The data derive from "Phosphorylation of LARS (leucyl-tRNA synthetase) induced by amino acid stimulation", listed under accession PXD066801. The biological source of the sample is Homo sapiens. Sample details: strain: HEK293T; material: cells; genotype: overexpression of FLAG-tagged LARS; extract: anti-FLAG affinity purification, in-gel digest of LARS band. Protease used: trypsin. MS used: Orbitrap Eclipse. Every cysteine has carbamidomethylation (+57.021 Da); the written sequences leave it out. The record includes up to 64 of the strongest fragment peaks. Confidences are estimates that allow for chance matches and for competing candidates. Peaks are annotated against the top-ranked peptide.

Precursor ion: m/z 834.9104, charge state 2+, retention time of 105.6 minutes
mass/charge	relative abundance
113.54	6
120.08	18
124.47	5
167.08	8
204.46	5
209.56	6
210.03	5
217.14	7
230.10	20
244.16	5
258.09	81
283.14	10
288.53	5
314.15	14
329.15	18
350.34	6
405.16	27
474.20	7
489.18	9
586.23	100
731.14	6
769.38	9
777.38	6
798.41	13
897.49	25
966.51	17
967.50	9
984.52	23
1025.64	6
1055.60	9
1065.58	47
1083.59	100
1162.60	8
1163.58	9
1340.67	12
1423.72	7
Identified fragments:
- 329.15: y2
- 489.18: y3
- 586.23: y4
- 798.41: b7
- 897.49: b8
- 984.52: b9
- 1083.59: b10
- 1340.67: b12
- 966.51: b9-H2O
- 967.50: b9-NH3
- 1065.58: b10-H2O
- 1055.60: a10
- 230.10: int PC-CO
- 258.09: int PC
- 405.16: int PCF
- 120.08: imm. F
ID: KPVVDCVVSVPCFY (90%)
PTMs: only the fixed ones; Calculated monoisotopic mass: 1667.8051 Da; Precursor mass error: +0.7 ppm; Explained intensity: 79%; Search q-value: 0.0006; Protein match: Heat shock 70 kDa protein 4 (HSPA4, P34932); Residues: 135-148; Termini: one end was not made by the enzyme; Stretches of unproven order: K1-V7, F13-Y14